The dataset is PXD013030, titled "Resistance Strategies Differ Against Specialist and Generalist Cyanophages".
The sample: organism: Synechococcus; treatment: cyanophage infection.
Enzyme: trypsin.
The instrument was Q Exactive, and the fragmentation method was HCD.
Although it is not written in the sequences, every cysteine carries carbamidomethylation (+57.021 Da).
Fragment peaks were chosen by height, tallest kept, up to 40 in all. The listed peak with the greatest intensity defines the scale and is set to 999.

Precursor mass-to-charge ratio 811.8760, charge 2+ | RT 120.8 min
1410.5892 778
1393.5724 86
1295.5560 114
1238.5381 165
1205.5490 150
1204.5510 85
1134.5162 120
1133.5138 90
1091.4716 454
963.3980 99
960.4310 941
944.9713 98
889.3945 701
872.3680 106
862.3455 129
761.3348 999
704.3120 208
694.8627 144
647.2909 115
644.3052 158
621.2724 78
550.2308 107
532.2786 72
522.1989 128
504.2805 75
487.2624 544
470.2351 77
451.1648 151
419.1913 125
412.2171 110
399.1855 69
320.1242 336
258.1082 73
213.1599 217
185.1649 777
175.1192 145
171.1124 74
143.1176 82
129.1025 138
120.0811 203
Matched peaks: 487.2624 -> y4+, 647.2909 -> y5+, 704.3120 -> y6+, 761.3348 -> y7+, 889.3945 -> y8+, 960.4310 -> y9+, 1091.4716 -> y10+, 1238.5381 -> y11+, 1295.5560 -> y12+, 1410.5892 -> y13+, 213.1599 -> b2+, 532.2786 -> b5+, 470.2351 -> y4-NH3+, 872.3680 -> y8-NH3+, 1393.5724 -> y13-NH3+, 185.1649 -> a2+, 504.2805 -> a5+, 320.1242 -> int DGF, 451.1648 -> int DGFM, 120.0811 -> immonium F
Sequences that fit: {"VIDGFMAQGGCPNSR(+14.02)": "35%"}
Observed mass: 1621.737 Da